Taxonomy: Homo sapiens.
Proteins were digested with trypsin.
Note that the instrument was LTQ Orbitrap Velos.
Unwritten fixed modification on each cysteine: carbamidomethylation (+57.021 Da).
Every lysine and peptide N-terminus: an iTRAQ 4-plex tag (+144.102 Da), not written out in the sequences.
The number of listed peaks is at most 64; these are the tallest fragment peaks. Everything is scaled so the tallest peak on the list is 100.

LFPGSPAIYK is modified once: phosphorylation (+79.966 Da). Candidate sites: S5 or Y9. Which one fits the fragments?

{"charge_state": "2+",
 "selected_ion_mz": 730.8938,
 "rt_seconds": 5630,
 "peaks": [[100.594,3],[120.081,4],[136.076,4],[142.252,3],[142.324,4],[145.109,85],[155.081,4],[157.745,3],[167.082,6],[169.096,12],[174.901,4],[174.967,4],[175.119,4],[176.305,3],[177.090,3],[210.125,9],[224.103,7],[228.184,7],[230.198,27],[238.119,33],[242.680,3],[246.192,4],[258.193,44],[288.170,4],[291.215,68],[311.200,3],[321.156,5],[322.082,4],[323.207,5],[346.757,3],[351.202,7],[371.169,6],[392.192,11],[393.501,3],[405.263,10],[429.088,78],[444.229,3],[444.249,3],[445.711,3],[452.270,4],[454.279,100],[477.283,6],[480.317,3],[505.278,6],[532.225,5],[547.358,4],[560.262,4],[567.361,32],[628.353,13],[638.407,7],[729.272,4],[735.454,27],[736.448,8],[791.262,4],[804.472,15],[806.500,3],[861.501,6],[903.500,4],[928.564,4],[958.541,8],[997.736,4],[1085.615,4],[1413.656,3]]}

The modification sits at S5, so the peptide is LFPGS(ph)PAIYK. Agreement with y2 at 454.279, y3 at 567.361 and y5 at 735.454 is found for S5 but not for Y9.

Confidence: confident, 99%
Peak annotations:
120.081,immonium F
136.076,immonium Y
145.109,tag ion
155.081,internal PG
169.096,internal PA
230.198,a1
258.193,b1
291.215,y1
322.082,internal PGS(ph)
405.263,b2
454.279,y2
567.361,y3
628.353,b5-H3PO4
638.407,y4
735.454,y5
736.448,y5 isotope
804.472,y6-H3PO4
861.501,y7-H3PO4
958.541,y8-H3PO4